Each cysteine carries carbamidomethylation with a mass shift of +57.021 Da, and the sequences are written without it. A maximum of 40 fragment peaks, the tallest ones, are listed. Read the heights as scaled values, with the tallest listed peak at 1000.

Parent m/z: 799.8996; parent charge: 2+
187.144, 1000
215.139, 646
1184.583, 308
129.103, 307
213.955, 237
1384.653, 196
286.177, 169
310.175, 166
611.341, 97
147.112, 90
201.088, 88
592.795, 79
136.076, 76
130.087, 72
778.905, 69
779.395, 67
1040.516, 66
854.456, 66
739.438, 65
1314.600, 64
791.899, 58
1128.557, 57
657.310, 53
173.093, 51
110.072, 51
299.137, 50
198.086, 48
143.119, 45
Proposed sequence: TLAEGSADDKSLTYK
Confidence: 99%
Modifications: none
Chemical formula: C68H111N17O27
Matched intensity: 83%
Cleavages seen: 9 of 14
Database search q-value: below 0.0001
Protein: Peptidyl-prolyl cis-trans isomerase (DPMN_109591, A0A9D4QN57)
Residues: 65-79
Protein's organism: Dreissena polymorpha
Neutral mass: 1597.785 Da
Residues whose order the peaks leave open: T1-L2, G5-S6, A7-D8, S11-T13
Assigned peaks:
187.144, 1000 (a2)
215.139, 646 (b2)
1184.583, 308 (y11)
129.103, 307 (y1-H2O)
213.955, 237 (?)
1384.653, 196 (y13)
286.177, 169 (b3)
310.175, 166 (y2)
611.341, 97 (y5)
147.112, 90 (y1)
201.088, 88 (int AE)
592.795, 79 (y11^2)
136.076, 76 (imm Y)
130.087, 72 (y1-NH3)
778.905, 69 (?)
779.395, 67 (?)
1040.516, 66 (y9)
854.456, 66 (y7)
739.438, 65 (y6)
1314.600, 64 (?)
791.899, 58 (?)
1128.557, 57 (?)
657.310, 53 (y12^2)
173.093, 51 (int AE-CO)
110.072, 51 (?)
299.137, 50 (?)
198.086, 48 (?)
143.119, 45 (?)

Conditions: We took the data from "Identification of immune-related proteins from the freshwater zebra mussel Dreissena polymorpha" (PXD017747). This one is from Dreissena polymorpha. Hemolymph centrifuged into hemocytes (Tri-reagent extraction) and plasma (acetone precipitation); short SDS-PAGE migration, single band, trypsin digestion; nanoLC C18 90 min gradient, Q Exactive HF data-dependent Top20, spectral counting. Digestion of the proteins employed trypsin. Instrument = Q Exactive HF.